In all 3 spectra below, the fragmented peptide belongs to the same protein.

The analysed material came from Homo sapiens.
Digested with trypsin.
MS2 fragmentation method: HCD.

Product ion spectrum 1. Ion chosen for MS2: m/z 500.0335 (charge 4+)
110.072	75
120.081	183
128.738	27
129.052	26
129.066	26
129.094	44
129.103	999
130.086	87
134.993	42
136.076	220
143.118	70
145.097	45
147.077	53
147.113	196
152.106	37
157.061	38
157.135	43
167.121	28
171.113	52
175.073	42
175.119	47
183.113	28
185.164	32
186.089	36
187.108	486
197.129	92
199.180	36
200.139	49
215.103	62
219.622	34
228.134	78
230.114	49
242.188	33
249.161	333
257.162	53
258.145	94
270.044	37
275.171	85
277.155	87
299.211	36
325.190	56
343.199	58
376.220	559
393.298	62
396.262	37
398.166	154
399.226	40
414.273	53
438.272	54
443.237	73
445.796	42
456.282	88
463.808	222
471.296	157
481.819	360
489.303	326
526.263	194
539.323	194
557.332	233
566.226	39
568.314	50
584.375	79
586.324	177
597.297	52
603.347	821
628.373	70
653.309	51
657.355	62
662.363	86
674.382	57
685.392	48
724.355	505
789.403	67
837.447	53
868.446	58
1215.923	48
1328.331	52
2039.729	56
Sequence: DVKLTAGLKPGQDANLTQK - 0.99
Peaks accounted for:
129.066 → int AG
129.103 → y1-H2O
130.086 → y1-NH3
143.118 → int GL-CO
147.113 → y1
171.113 → int GL
186.089 → int GQ
187.108 → a2
200.139 → int NL-CO
215.103 → b2
228.134 → int NL
230.114 → int TQ
242.188 → int KL
257.162 → y2-H2O
258.145 → y2-NH3
275.171 → y2
299.211 → int GLK
325.190 → b3-H2O
343.199 → b3
376.220 → y3
396.262 → int GLKP
398.166 → int PGQD
414.273 → int KLTA
438.272 → b4-H2O
456.282 → b4
471.296 → y4-H2O
489.303 → y4
539.323 → b5-H2O
557.332 → b5
586.324 → y5-NH3
603.347 → y5
628.373 → b6
657.355 → y6-NH3
662.363 → b13^2
674.382 → y6
685.392 → b7
789.403 → y7

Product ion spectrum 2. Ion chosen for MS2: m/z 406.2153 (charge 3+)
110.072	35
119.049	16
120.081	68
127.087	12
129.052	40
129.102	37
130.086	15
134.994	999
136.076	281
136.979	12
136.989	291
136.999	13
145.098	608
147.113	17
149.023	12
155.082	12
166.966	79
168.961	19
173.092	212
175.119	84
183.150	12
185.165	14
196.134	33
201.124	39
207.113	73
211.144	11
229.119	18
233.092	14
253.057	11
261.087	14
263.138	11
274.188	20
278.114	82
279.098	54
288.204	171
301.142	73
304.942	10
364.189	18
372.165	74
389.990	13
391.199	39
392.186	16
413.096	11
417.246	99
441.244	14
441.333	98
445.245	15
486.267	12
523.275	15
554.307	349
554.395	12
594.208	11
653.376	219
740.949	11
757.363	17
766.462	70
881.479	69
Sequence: TAYN(+0.98)LVHELR - 0.99
Peaks accounted for:
110.072 → immonium H
136.076 → immonium Y
145.098 → a2
155.082 → b2-H2O
173.092 → b2
175.119 → y1
201.124 → int N(+0.98)L-CO
229.119 → int N(+0.98)L
279.098 → int YN(+0.98)
288.204 → y2
392.186 → b7-NH3^2
417.246 → y3
441.244 → y7^2
554.307 → y4
653.376 → y5
766.462 → y6
881.479 → y7

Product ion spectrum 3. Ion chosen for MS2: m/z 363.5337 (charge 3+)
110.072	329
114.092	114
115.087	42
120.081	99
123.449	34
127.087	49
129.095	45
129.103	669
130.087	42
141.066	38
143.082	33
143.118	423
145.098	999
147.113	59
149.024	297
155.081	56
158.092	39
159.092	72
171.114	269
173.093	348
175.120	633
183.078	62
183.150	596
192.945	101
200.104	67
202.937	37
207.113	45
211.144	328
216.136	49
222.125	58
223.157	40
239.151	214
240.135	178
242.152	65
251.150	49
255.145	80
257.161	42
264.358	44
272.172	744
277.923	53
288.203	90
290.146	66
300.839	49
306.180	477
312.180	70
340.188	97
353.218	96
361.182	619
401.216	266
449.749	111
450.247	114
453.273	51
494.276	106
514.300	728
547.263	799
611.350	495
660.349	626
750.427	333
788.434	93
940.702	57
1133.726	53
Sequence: TAQKLWADR - 0.99
Peaks accounted for:
145.098 → a2
155.081 → b2-H2O
158.092 → y1-NH3
159.092 → immonium W
173.093 → b2
175.120 → y1
290.146 → y2
361.182 → y3
449.749 → y7-H2O^2
450.247 → y7-H2O^2 isotope
494.276 → y8^2
547.263 → y4
660.349 → y5

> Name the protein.
Trafficking protein particle complex subunit 11 (TRAPPC11, Q7Z392).

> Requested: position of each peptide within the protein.
TAYNLVHELR (249-258), TAQKLWADR (560-568), DVKLTAGLKPGQDANLTQK (786-804).

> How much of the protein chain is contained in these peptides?
Covered residues: 38/1133 (3%).